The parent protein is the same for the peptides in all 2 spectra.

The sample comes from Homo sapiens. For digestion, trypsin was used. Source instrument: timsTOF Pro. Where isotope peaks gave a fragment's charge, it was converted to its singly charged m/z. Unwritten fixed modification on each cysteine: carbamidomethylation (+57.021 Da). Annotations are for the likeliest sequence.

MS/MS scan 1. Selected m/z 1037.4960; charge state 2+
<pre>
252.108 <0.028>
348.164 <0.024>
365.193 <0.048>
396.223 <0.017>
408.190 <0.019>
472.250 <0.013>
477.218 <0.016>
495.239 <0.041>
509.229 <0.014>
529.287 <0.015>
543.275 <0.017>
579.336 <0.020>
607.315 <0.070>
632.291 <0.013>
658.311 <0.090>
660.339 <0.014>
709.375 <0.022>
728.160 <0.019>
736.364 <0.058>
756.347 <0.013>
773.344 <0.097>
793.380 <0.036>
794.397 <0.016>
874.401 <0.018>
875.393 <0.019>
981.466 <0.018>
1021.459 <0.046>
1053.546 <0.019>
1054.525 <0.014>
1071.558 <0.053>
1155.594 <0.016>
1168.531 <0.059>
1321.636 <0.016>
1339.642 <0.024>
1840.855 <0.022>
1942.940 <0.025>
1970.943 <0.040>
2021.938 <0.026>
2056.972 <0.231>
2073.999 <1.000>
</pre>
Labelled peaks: 472.25 y4, 658.31 y6, 773.34 y7, 874.40 y8, 1021.46 y9, 1168.53 y10, 252.11 b2, 365.19 b3, 607.32 b5, 736.36 b6, 793.38 b7, 1053.55 b9, 1840.86 b16, 1942.94 y17-NH3, 348.16 b3-NH3, 477.22 b4-NH3, 2074.00 prec
Rank 1: NHLQ(+0.98)LEGLFFTN(+0.98)GEHTSK
Certainty: confident

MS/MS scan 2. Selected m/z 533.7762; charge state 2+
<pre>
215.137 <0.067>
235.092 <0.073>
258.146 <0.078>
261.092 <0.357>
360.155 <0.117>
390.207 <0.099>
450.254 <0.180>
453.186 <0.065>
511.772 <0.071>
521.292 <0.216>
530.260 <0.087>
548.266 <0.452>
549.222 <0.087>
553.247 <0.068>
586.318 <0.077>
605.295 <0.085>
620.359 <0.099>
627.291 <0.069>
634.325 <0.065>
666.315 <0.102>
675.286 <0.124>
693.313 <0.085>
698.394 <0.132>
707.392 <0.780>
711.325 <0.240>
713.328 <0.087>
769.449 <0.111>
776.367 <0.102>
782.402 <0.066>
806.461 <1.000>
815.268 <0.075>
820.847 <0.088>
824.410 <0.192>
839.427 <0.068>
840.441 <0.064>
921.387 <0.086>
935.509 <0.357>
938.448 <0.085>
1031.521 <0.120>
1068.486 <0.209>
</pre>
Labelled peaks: 450.25 y4, 521.29 y5, 620.36 y6, 707.39 y7, 806.46 y8, 935.51 y9, 261.09 b2, 360.16 b3, 258.15 internal SVA
Rank 1: MEVSVATTTK
Certainty: confident

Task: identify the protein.
Apolipoprotein B-100 (APOB, P04114).